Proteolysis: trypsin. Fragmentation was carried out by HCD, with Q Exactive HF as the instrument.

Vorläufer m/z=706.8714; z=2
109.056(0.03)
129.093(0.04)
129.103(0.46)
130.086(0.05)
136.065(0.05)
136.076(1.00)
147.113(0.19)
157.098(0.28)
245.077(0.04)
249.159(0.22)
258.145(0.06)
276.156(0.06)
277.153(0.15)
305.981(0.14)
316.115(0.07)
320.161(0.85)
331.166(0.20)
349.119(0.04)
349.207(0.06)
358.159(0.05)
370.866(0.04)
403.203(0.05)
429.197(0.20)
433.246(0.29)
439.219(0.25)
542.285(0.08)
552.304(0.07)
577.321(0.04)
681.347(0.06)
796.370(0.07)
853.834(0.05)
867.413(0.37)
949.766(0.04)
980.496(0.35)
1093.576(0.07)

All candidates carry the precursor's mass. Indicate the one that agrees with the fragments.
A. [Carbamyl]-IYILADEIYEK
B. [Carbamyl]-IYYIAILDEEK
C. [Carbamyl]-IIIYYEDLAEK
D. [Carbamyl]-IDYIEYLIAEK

(A)
The b and y ions that match come to 12 for A, 5 for B, 4 for C and 3 for D.

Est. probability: 90%
Explained peaks: 147.113 y1; 276.156 y2; 439.219 y3; 552.304 y4; 681.347 y5; 796.370 y6; 867.413 y7; 980.496 y8; 1093.576 y9; 157.098 b1; 320.161 b2; 433.246 b3; 130.086 y1-NH3; 258.145 y2-H2O; 129.103 a1; 245.077 int(DE); 249.159 int(YI-CO); 277.153 int(YI); 316.115 int(ADE); 358.159 int(DEI); 429.197 int(LADE); 136.076 imm. Y